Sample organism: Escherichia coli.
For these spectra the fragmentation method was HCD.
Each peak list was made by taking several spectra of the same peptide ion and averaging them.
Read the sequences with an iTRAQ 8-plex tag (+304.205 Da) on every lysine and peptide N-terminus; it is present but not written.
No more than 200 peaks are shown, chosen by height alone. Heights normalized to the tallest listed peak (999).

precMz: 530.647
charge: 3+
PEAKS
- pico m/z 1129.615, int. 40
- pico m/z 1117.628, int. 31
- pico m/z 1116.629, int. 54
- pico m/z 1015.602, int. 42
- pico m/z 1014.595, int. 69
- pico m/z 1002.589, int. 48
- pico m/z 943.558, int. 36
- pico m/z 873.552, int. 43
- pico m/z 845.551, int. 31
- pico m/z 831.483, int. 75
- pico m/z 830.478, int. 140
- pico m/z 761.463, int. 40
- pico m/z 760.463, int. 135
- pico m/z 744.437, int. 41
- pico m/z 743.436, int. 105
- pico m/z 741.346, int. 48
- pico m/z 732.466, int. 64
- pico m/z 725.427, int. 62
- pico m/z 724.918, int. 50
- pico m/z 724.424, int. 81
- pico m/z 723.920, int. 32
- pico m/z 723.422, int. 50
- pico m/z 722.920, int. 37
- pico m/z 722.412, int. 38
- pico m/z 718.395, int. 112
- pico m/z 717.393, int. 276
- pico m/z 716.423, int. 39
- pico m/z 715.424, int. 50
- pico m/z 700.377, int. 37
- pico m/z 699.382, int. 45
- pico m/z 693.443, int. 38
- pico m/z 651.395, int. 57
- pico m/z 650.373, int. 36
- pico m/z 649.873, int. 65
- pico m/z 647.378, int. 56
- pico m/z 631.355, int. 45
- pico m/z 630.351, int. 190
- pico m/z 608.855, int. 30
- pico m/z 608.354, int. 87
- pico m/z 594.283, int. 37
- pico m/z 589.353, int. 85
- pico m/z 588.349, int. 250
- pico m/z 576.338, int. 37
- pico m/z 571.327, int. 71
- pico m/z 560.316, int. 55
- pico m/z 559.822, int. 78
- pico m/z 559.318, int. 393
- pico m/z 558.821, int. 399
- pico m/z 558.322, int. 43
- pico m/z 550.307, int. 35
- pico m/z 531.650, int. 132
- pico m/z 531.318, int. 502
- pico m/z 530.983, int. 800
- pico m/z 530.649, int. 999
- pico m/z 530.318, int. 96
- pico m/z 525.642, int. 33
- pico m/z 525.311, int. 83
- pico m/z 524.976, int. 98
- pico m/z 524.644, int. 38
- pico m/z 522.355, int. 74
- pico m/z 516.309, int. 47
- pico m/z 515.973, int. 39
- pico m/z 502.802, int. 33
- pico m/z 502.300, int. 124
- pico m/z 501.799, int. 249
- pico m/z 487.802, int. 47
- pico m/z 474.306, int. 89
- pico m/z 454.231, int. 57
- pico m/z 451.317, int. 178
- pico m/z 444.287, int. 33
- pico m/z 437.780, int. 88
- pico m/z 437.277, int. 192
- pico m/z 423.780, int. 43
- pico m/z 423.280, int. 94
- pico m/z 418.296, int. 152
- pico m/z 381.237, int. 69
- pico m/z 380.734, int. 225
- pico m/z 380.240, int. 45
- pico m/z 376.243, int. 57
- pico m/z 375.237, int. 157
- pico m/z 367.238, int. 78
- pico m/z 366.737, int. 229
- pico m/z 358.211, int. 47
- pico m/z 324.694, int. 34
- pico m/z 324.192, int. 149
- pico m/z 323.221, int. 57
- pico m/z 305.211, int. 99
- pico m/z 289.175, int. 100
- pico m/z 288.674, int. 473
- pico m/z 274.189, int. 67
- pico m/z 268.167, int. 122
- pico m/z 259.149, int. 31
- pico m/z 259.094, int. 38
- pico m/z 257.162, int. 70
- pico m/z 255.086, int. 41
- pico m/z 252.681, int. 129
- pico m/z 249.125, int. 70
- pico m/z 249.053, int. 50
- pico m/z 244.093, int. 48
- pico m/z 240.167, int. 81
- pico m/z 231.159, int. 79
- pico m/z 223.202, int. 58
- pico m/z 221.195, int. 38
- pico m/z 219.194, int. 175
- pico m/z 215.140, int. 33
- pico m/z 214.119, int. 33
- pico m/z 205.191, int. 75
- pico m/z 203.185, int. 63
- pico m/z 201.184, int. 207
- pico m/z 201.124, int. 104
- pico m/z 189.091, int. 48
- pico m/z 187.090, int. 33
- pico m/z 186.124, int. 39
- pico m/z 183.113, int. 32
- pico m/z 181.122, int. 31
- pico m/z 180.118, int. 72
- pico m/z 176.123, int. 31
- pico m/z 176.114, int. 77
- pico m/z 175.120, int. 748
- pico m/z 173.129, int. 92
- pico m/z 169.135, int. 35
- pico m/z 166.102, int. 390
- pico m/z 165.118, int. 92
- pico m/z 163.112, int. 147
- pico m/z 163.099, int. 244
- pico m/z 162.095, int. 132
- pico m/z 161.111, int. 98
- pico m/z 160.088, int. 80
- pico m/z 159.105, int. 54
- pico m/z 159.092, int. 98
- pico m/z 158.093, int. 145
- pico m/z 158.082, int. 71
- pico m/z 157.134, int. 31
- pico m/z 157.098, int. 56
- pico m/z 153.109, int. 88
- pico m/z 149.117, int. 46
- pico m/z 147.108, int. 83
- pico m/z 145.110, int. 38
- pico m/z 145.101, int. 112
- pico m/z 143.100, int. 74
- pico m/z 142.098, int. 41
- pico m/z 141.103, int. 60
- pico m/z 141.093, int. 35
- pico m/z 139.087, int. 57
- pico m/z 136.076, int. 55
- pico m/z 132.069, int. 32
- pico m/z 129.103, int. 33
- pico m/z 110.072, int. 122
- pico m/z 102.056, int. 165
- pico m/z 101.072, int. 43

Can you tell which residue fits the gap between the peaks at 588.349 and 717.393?
The difference is 129.044, which corresponds to glutamate (E), residue mass 129.043.

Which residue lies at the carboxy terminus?
The residue is arginine (R).

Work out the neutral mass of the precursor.
Computed: 1588.919 Da. Method: (m/z − 1.00728) × 3.

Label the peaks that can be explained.
| m/z | ion |
|---|---|
| 175.120 | y1 +R |
| 274.189 | y2 +V |
| 375.237 | y3 +T |
| 474.306 | y4 +V |
| 588.349 | y5 +N |
| 717.393 | y6 +E |
| 830.478 | y7 +L |
| 943.558 | y8 +L |
| 1014.595 | y9 +A |
| 1129.615 | y10 +D |
| 231.159 | b1++ +R |
| 576.338 | b2 +D |
| 288.674 | b2++ |
| 647.378 | b3 +A |
| 324.192 | b3++ |
| 760.463 | b4 +L |
| 380.734 | b4++ |
| 873.552 | b5 +L |
| 437.277 | b5++ |
| 1002.589 | b6 +E |
| 501.799 | b6++ |
| 1116.629 | b7 +N |
| 558.821 | b7++ |
| 608.354 | b8++ +V |
| 158.093 | y1-NH3 |
| 257.162 | y2-NH3 |
| 358.211 | y3-NH3 |
| 571.327 | y5-NH3 |
| 699.382 | y6-H2O |
| 558.322 | b2-H2O |
| 630.351 | b3-NH3 |
| 743.436 | b4-NH3 |
| 550.307 | b7-NH3++ |
| 649.873 | b9-H2O++ |
| 732.466 | a4 |
| 845.551 | a5 |
| 524.644 | parent-H2O+++ |
| 524.976 | parent-NH3+++ |
| 530.649 | parent+++ |
| 173.129 | internal VT-CO |
| 183.113 | internal VT-H2O |
| 186.124 | internal NV-CO |
| 201.124 | internal VT |
| 214.119 | internal NV |
| 244.093 | internal EN |
| 102.056 | imm E |
| 305.211 | tag ion |
| 176.123 | y1 M+1 |
| 289.175 | b2++ M+1 |
| 324.694 | b3++ M+1 |
| 376.243 | y3 M+1 |
| 381.237 | b4++ M+1 |
| 437.780 | b5++ M+1 |
| 502.300 | b6++ M+1 |
| 502.802 | b6++ M+2 |
| 525.311 | parent-NH3+++ M+1 |
| 525.642 | parent-NH3+++ M+2 |
| 530.983 | parent+++ M+1 |
| 531.318 | parent+++ M+2 |
| 531.650 | parent+++ M+3 |
| 559.318 | b7++ M+1 |
| 559.822 | b7++ M+2 |
| 560.316 | b7++ M+3 |
| 589.353 | y5 M+1 |
| 608.855 | b8++ M+1 |
| 631.355 | b3-NH3 M+1 |
| 650.373 | b9-H2O++ M+1 |
| 700.377 | y6-H2O M+1 |
| 718.395 | y6 M+1 |
| 744.437 | b4-NH3 M+1 |
| 761.463 | b4 M+1 |
| 831.483 | y7 M+1 |
| 1015.602 | y9 M+1 |
| 1117.628 | b7 M+1 |

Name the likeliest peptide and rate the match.
RDALLENVTVR
ID confidence: almost certain

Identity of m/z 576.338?
m/z 576.338 is assigned as b2, that is, the first 2 residues (RD), charge 1+.

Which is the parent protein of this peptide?
Phosphoenolpyruvate carboxykinase (ATP) (pckA, P22259), residues 306 to 316.

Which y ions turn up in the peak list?
y1, y2, y3, y4, y5, y6, y7, y8, y9 and y10.